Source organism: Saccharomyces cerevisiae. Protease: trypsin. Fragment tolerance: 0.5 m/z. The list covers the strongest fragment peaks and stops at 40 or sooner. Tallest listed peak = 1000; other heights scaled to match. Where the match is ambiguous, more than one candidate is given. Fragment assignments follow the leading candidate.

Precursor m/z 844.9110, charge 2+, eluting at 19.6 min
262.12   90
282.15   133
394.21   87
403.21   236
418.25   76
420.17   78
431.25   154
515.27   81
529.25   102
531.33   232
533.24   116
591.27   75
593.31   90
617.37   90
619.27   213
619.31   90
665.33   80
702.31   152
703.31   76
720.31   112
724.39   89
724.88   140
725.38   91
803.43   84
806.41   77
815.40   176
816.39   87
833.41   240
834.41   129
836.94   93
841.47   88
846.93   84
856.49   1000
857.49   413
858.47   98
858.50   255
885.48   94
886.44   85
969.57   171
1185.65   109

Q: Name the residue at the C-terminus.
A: Arginine (R).

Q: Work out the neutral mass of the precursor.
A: 1687.807 Da, from (m/z − 1.00728) × 2.

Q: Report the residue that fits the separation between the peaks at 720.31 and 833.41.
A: With a residue mass of 113.08, leucine or isoleucine (L/I) matches the gap of 113.10.

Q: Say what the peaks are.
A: b_3 = 403.21; y_3 = 418.25; y_4 = 531.33; a_5 = 591.27; y_10++ = 593.31; b_5 = 619.27; b_6-H2O = 702.31; b_6 = 720.31; b_7-H2O = 815.40; b_7-H2O isotope = 816.39; b_7 = 833.41; b_7 isotope = 834.41; y_7 = 856.49; y_7 isotope = 857.49; y_8 = 969.57; y_10 = 1185.65

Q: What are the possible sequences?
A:
* LEC[+57.0215]TDTLPDILENR | very strong

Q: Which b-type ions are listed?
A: b3, b5, b6 and b7.

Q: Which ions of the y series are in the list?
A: y3, y4, y7, y8 and y10.

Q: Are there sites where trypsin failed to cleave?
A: The peptide contains none.

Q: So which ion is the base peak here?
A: The identity of the m/z 856.49 peak is y_7: the last 7 residues (PDILENR), charge 1+.